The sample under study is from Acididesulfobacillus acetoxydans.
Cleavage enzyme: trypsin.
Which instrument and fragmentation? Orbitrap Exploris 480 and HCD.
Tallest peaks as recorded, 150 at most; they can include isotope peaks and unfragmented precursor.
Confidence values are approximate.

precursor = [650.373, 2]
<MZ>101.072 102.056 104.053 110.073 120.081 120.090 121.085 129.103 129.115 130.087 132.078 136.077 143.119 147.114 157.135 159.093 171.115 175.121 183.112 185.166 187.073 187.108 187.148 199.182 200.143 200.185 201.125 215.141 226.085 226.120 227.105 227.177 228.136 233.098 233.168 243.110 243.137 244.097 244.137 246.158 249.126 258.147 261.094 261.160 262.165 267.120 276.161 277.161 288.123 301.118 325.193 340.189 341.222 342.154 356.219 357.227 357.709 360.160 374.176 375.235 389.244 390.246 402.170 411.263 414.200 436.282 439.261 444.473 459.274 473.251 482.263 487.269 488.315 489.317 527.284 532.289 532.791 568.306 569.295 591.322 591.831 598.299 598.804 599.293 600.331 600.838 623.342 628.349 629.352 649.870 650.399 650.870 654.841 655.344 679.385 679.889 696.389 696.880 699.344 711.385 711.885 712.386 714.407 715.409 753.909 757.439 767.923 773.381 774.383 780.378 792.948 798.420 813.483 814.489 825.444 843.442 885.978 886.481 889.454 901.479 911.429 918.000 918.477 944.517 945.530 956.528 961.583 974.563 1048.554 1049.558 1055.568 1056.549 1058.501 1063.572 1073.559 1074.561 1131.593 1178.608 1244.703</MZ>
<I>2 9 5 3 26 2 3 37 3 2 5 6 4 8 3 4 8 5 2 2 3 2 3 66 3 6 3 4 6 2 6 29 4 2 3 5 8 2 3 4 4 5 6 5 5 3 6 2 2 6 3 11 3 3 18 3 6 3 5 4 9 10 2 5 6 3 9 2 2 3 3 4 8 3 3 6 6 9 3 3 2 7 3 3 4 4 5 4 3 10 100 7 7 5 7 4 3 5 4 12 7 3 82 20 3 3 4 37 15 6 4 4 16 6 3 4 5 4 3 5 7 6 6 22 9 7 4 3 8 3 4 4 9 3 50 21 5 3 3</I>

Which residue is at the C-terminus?
Lysine, written K.

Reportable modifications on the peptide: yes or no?
Negative.

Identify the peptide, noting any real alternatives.
  LIEMVPELVEK | 99%

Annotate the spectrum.
714.407 -> y6, 199.182 -> a2, 1073.559 -> y9, 129.103 -> y1-H2O, 227.177 -> b2, 944.517 -> y8, 1074.561 -> y9 isotope, 715.409 -> y6 isotope, 356.219 -> b3, 813.483 -> y7, 340.189 -> int. PEL, 102.056 -> immonium E, 147.114 -> y1, 243.137 -> int. IE, 488.315 -> y4, 276.161 -> y2, 357.709 -> y6++, 814.489 -> y7 isotope, 200.185 -> a2 isotope, 261.094 -> int. EM, 227.105 -> int. PE, 374.176 -> int. IEM, 104.053 -> immonium M, 258.147 -> y2-H2O, 215.141 -> int. IE-CO, 600.331 -> y5-NH3, 360.160 -> int. EMV, 696.389 -> y6-H2O, 244.137 -> int. IE isotope, 489.317 -> y4 isotope, 233.098 -> int. EM-CO, 130.087 -> y1-NH3
Likely co-fragmented peptide: LGENILLM(ox)FKPETAEAR [z=3] - 171.115 -> b2, 175.121 -> y1, 246.158 -> y2, 414.200 -> b4, 527.284 -> b5, 773.381 -> y7, 901.479 -> y8, 1048.554 -> y9